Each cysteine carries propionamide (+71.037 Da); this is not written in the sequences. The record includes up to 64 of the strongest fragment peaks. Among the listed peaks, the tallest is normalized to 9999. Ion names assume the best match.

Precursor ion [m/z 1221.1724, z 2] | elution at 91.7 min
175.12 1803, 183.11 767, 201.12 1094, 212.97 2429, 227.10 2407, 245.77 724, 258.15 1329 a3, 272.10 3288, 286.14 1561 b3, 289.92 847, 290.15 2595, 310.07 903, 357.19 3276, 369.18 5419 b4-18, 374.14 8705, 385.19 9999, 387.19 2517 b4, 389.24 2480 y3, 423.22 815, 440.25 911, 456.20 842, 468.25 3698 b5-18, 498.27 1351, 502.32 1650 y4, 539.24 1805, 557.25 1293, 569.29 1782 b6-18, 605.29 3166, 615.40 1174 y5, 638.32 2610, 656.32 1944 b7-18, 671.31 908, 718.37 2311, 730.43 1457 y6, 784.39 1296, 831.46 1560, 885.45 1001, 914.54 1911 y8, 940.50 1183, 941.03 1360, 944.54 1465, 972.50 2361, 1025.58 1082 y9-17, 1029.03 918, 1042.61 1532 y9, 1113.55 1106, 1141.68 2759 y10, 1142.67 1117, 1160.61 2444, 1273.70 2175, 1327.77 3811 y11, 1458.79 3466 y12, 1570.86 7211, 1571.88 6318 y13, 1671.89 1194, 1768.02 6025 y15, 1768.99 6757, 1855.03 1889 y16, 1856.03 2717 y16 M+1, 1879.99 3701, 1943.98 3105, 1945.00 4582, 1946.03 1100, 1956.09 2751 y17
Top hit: DGLTVTSPVLMWVQALDIILEK - firm, 99%
Mass error: +0.6 ppm; Intensity explained: 37%; Bonds covered: 15 of 21; Source protein: Xylulose kinase (XYLB, Q3SYZ6); Organism: Bos taurus; Neutral mass: 2440.330 Da

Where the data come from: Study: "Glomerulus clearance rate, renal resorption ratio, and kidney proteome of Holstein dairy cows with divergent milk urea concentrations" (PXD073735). Species sampled: Bos taurus. The sample: strain: German Holstein; material: kidney cortex and medulla; medium: total mixed ration, 15% crude protein. Proteins were digested with trypsin. MS/MS acquired on Q Exactive HF.